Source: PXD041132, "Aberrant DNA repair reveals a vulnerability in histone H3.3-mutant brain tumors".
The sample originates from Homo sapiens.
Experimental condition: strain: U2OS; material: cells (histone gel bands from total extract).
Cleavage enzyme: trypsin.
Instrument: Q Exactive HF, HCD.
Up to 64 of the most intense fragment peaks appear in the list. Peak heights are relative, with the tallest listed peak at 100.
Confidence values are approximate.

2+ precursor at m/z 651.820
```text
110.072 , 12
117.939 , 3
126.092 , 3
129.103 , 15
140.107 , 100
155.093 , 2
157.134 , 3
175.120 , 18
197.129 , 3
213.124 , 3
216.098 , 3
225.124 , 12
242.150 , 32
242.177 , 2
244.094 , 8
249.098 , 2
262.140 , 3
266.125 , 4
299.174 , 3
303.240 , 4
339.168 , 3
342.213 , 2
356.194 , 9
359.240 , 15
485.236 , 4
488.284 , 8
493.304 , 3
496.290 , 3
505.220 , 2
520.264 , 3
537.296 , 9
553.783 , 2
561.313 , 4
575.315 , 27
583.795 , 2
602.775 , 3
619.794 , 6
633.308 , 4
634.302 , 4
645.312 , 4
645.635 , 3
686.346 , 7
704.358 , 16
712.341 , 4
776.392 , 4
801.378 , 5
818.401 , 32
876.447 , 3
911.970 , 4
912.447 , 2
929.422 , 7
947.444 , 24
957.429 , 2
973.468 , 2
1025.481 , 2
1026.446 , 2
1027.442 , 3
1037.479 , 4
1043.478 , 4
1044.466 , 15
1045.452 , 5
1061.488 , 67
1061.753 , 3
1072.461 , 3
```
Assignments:
- y(1), 175.120
- y(2), 359.240
- y(3), 488.284
- y(4), 575.315
- y(5), 704.358
- y(6), 818.401
- y(7), 947.444
- y(8), 1061.488
- b(2), 242.150
- b(3), 356.194
- b(4), 485.236
- y(2)-NH3, 342.213
- y(5)-H2O, 686.346
- y(6)-NH3, 801.378
- y(8)-H2O, 1043.478
- y(8)-NH3, 1044.466
- b(2)-NH3, 225.124
- b(3)-NH3, 339.168
- int. NE-CO, 216.098
- int. NE, 244.094
- int. K[+56.0262]N, 299.174
Match: GK[+56.0262]NENESEK[+56.0262]R
Reliability: 90%
Competing matches: none found
PTMs: propionylation on K2 and propionylation on K9 | Matched intensity: 54% | Backbone bonds with an ion: 8 of 9 | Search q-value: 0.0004 | Stretches of unproven order: G1-K2